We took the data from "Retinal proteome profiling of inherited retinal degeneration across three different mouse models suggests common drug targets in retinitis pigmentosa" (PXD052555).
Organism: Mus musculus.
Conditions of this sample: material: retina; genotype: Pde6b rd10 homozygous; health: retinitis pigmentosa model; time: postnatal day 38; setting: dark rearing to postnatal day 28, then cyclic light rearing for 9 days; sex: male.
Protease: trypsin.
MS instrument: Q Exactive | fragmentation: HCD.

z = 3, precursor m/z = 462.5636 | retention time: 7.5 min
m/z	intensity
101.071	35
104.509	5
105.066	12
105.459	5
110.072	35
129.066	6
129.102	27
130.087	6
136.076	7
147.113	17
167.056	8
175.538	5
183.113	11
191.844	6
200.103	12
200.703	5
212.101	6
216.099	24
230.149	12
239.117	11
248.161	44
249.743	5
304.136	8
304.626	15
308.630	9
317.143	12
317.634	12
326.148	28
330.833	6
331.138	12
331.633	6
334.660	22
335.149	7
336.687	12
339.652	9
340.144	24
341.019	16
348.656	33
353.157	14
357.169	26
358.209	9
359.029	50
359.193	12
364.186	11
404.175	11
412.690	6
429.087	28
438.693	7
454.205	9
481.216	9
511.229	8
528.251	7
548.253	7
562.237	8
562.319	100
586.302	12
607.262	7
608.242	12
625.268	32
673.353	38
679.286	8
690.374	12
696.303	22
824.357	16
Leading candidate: SQHTGNAQVSQTK
Probability: 99%
PTMs: none; Molecular formula: C55H92N20O22; Precursor error: -0.4 ppm; Explained intensity: 64%; Bonds covered: 9 of 12; Source protein: ATP-dependent RNA helicase DDX1 (Ddx1, Q91VR5); Residues: 269-281; Taxon: Mus musculus; Precursor neutral mass: 1384.669 Da
Ions assigned: 101.07: Imm-Q, 110.07: Imm-H, 129.10: y(1)-H2O+, 130.09: y(1)-NH3+, 147.11: y(1)+, 200.10: AQ internal, 216.10: b(2)+, 230.15: y(2)-H2O+, 248.16: y(2)+, 304.14: b(6)-H2O++, 304.63: b(6)-NH3++, 317.14: SQT internal, 335.15: b(3)-H2O+, 336.69: y(6)-H2O++, 339.65: b(7)-H2O++, 340.14: b(7)-NH3++, 348.66: b(7)++, 353.16: b(3)+, 358.21: y(3)-H2O+, 359.19: y(3)-NH3+, 404.18: b(8)-NH3++, 412.69: b(8)++, 454.21: b(4)+, 511.23: b(5)+, 562.32: y(5)+, 607.26: b(6)-H2O+, 608.24: b(6)-NH3+, 625.27: b(6)+, 673.35: y(6)-NH3+, 679.29: b(7)-NH3+, 690.37: y(6)+, 696.30: b(7)+, 824.36: b(8)+